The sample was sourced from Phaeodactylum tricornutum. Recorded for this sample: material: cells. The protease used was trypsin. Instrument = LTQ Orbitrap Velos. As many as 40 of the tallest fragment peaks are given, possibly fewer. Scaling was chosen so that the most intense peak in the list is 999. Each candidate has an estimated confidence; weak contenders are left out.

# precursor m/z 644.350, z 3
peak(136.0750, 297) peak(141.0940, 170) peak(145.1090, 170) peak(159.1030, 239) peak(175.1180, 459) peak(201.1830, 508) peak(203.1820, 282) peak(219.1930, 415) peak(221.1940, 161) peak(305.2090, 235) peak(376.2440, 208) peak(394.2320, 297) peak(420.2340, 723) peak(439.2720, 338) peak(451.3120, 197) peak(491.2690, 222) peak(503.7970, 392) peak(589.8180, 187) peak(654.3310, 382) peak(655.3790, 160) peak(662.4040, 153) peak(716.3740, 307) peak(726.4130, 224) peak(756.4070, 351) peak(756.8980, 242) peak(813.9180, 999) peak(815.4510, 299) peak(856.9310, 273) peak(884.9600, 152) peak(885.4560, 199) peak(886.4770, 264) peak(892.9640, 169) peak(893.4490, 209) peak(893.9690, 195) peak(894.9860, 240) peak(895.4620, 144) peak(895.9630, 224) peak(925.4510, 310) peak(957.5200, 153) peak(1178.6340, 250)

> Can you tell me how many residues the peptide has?
A total of 12 residues.

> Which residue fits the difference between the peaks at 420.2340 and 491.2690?
For a gap of 71.0350, the match is alanine (A), with residue mass 71.0371.

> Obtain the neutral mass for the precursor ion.
Take the m/z, subtract 1.00728, multiply what remains by 3, and you get 1930.028 Da.

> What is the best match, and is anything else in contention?
1. [+304.2054]-DAYVGDEAQAK[+304.2054]R	secure, 99%

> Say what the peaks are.
136.0750 imm. Y
175.1180 y1
305.2090 cleaved tag
420.2340 b1
439.2720 y5^2+
491.2690 b2
503.7970 y6^2+
589.8180 y8^2+
654.3310 b3
756.4070 y11^2+
925.4510 b6
1178.6340 y8

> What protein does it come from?
Actin (PTTT1_LOCUS22685, A0A8J9X3W5), residues 53 to 64 (shared; other genes: 2).

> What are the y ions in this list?
y1, y5, y6, y8 and y11.

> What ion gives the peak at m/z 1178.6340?
That's y8 at m/z 1178.6340, in other words the last 8 residues (GDEAQAKR), charge 1+.